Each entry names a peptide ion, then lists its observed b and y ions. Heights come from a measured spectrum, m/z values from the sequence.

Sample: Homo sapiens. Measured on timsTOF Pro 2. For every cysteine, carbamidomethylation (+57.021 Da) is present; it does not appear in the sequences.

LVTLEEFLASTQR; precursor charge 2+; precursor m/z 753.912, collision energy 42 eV
• 1080.53 — 100 = y9+
• 562.29 — 75 = y5+
• 675.38 — 69 = y6+
• 491.26 — 59 = y4+
• 822.45 — 55 = y7+
• 1294.66 — 52 = y11+
• 303.18 — 40 = y2+
• 556.33 — 38 = b5+
• 685.38 — 36 = b6+
• 404.23 — 35 = y3+
• 951.49 — 34 = y8+
• 314.21 — 33 = b3+
• 213.16 — 30 = b2+
• 427.29 — 24 = b4+
• 1204.65 — 21 = b11+
• 832.45 — 19 = b7+
• 1393.73 — 18 = y12+
• 1193.62 — 18 = y10+
• 945.53 — 16 = b8+

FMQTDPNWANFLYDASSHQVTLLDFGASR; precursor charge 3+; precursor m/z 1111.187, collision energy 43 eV
• 623.25 — 100 = b5+
• 1355.16 — 98 = y24++
• 1284.09 — 81 = b22++
• 834.35 — 54 = b7+
• 990.49 — 52 = y18++
• 1306.63 — 50 = y23++
• 1177.02 — 46 = b20++
• 537.28 — 40 = y5+
• 407.17 — 39 = b3+
• 794.91 — 36 = y15++
• 508.22 — 35 = b4+
• 1156.57 — 32 = y21++
• 1463.19 — 29 = y26++
• 652.30 — 28 = y6+
• 765.39 — 28 = y7+
• 1121.05 — 27 = y20++
• 1206.65 — 26 = y11+
• 1352.57 — 17 = b11+
• 279.12 — 5 = b2+

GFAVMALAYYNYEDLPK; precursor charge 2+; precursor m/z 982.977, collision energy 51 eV
• 1204.55 — 100 = y9+
• 357.25 — 97 = y3+
• 472.28 — 78 = y4+
• 690.36 — 78 = b7+
• 878.43 — 75 = y7+
• 1041.49 — 73 = y8+
• 1459.71 — 73 = y12+
• 375.20 — 66 = b4+
• 761.40 — 56 = b8+
• 1388.67 — 53 = y11+
• 506.24 — 52 = b5+
• 1275.59 — 48 = y10+

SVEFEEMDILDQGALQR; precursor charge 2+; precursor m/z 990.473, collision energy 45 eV
• 1128.60 — 100 = y10+
• 672.38 — 89 = y6+
• 787.41 — 87 = y7+
• 592.26 — 83 = b5+
• 463.22 — 80 = b4+
• 544.32 — 71 = y5+
• 316.15 — 67 = b3+
• 1013.57 — 61 = y9+
• 900.49 — 51 = y8+
• 967.37 — 48 = b8+
• 416.26 — 48 = y3+
• 1388.68 — 38 = y12+
• 721.30 — 34 = b6+
• 1259.64 — 31 = y11+
• 1517.73 — 18 = y13+

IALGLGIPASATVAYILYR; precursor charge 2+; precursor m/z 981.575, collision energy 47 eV
• 355.23 — 100 = b4+
• 525.34 — 71 = b6+
• 638.42 — 68 = b7+
• 897.52 — 51 = y7+
• 451.27 — 40 = y3+
• 998.57 — 39 = y8+
• 1494.83 — 36 = y14+
• 806.51 — 35 = b9+
• 727.41 — 33 = y5+
• 1324.73 — 30 = y12+
• 338.18 — 29 = y2+
• 298.21 — 29 = b3+
• 735.48 — 28 = b8+
• 564.35 — 26 = y4+
• 893.55 — 25 = b10+
• 1437.81 — 23 = y13+
• 1227.67 — 19 = y11+
• 1069.60 — 19 = y9+
• 1156.64 — 18 = y10+
• 798.45 — 16 = y6+
• 468.32 — 12 = b5+

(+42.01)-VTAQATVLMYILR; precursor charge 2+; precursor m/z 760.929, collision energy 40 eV
• 442.23 — 100 = b4+
• 243.13 — 96 = b2+
• 614.31 — 94 = b6+
• 957.51 — 81 = b9+
• 314.17 — 73 = b3+
• 907.54 — 69 = y7+
• 695.39 — 64 = y5+
• 808.47 — 59 = y6+
• 713.38 — 53 = b7+
• 1079.63 — 12 = y9+

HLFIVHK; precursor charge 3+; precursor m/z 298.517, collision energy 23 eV
• 383.24 — 100 = y3+
• 284.17 — 92 = y2+
• 251.15 — 73 = b2+
• 398.22 — 66 = b3+
• 643.39 — 64 = y5+
• 496.32 — 52 = y4+

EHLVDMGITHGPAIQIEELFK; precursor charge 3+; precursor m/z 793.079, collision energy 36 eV
• 479.26 — 100 = b4+
• 949.99 — 81 = y17++
• 294.18 — 78 = y2+
• 1042.53 — 73 = b19++
• 594.34 — 70 = y10++
• 826.95 — 68 = y15++
• 267.11 — 65 = b2+
• 567.27 — 64 = b10++
• 679.83 — 60 = b13++
• 1056.06 — 59 = y19++
• 741.90 — 57 = y13++
• 999.52 — 54 = y18++
• 380.19 — 49 = b3+
• 691.38 — 46 = y12++
• 782.35 — 45 = b7+
• 996.48 — 43 = b9+
• 594.29 — 43 = b5+
• 725.33 — 34 = b6+
• 536.31 — 30 = y4+
• 665.35 — 30 = y5+
• 1019.58 — 28 = y8+
• 921.46 — 25 = b17++
• 1187.67 — 25 = y10+
• 1124.59 — 7 = y20++

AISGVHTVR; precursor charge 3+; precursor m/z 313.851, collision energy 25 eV
• 512.29 — 100 = y4+
• 375.24 — 96 = y3+
• 668.38 — 88 = y6+
• 256.65 — 65 = y4++
• 274.19 — 62 = y2+
• 378.21 — 54 = y7++
• 755.42 — 30 = y7+
• 383.22 — 25 = b8++
• 611.36 — 25 = y5+

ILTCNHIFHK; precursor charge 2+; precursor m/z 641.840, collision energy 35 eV
• 1056.50 — 100 = y8+
• 431.24 — 96 = y3+
• 284.17 — 71 = y2+
• 544.32 — 68 = y4+
• 999.51 — 59 = b8+
• 488.25 — 58 = b4+
• 955.46 — 58 = y7+
• 739.36 — 56 = b6+
• 795.43 — 55 = y6+
• 1169.59 — 55 = y9+
• 852.44 — 48 = b7+
• 681.38 — 23 = y5+

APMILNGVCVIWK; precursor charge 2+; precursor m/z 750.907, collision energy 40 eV
• 413.22 — 100 = b4+
• 300.14 — 83 = b3+
• 333.19 — 78 = y2+
• 861.47 — 61 = y7+
• 705.38 — 59 = y5+
• 975.51 — 52 = y8+
• 640.35 — 49 = b6+
• 956.47 — 47 = b9+
• 804.44 — 44 = y6+
• 1201.68 — 43 = y10+
• 697.37 — 42 = b7+
• 545.34 — 33 = y4+
• 1088.59 — 24 = y9+
• 1332.72 — 18 = y11+
• 1168.62 — 14 = b11+
• 526.31 — 14 = b5+

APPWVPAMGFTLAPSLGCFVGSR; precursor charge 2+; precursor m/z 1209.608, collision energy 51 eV
• 1079.53 — 100 = y10+
• 719.39 — 95 = b7+
• 850.43 — 86 = b8+
• 452.23 — 76 = b4+
• 1568.79 — 76 = y15+
• 907.45 — 73 = b9+
• 551.30 — 70 = b5+
• 782.36 — 70 = y7+
• 982.48 — 63 = y9+
• 725.34 — 60 = y6+
• 1339.69 — 55 = b13+
• 1511.77 — 22 = y14+
• 1150.57 — 19 = y11+
• 1364.70 — 9 = y13+